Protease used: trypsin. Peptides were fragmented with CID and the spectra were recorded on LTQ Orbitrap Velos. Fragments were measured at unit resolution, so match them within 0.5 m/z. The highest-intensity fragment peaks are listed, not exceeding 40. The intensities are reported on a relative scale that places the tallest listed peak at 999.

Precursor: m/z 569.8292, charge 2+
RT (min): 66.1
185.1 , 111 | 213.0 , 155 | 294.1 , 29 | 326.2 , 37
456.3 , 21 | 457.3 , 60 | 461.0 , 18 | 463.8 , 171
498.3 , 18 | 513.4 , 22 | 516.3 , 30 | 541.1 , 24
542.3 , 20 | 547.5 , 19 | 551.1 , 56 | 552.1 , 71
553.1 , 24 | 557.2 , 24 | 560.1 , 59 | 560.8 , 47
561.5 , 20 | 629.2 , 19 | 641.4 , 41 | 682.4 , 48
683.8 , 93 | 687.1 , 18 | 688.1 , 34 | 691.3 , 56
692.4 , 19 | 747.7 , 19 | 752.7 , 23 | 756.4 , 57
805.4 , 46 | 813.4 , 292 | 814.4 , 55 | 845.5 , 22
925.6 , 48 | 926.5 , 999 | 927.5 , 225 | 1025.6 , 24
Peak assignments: 185.1 (a2), 213.0 (b2), 294.1 (y2), 326.2 (b3), 457.3 (y3), 463.8 (y8++), 498.3 (b5), 513.4 (y9++), 560.8 (p-H2O++), 641.4 (y5), 682.4 (b7), 756.4 (y6), 813.4 (y7), 814.4 (y7 13C), 845.5 (b8), 926.5 (y8), 927.5 (y8 13C), 1025.6 (y9)
Best candidate: LVLGN[Deamidated]ALYFK (near certain, 99%)
Modifications: deamidation on N5 | Theoretical neutral mass: 1137.6434 Da | Error: +0.4 ppm | Bonds covered: 7 of 9 | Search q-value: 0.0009 | Residues whose order the peaks leave open: A6-L7, F9-K10